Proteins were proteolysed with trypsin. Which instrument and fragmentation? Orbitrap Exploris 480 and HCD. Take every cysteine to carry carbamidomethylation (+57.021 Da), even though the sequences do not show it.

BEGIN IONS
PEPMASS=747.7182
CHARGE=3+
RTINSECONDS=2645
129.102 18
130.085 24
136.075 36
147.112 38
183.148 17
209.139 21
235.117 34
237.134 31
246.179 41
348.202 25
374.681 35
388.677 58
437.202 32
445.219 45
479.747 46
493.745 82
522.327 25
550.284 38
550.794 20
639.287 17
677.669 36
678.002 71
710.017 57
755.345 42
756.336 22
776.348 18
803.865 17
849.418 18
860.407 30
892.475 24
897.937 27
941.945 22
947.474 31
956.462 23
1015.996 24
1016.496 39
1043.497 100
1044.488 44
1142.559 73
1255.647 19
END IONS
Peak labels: 147.112 [y1] | 246.179 [y2] | 522.327 [y4] | 956.462 [y8] | 1043.497 [y9] | 1142.559 [y10] | 1255.647 [y11] | 897.937 [y15++] | 947.474 [y16++] | 1015.996 [y17++] | 677.669 [y17+++] | 710.017 [y18+++] | 348.202 [b3] | 849.418 [b7] | 493.745 [b8++] | 550.284 [b9++] | 860.407 [b15++] | 941.945 [b16++] | 129.102 [y1-H2O] | 130.085 [y1-NH3] | 183.148 [a2] | 209.139 [int. HV-CO] | 235.117 [int. PH] | 237.134 [int. HV] | 136.075 [Y immonium] | 678.002 [y17+++ iso1] | 1016.496 [y17++ iso1]
Matches: {"LPHVLECHLVSGDFDYLVK": 0.99}
PTMs: only the fixed ones
Molecular formula: C103H157N25O29S
Calculated monoisotopic mass: 2240.1300 Da
Precursor mass error: +1.2 ppm
Bond coverage: 13 of 18
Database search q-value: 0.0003
Stretches of unproven order: L5-C7, G12-D15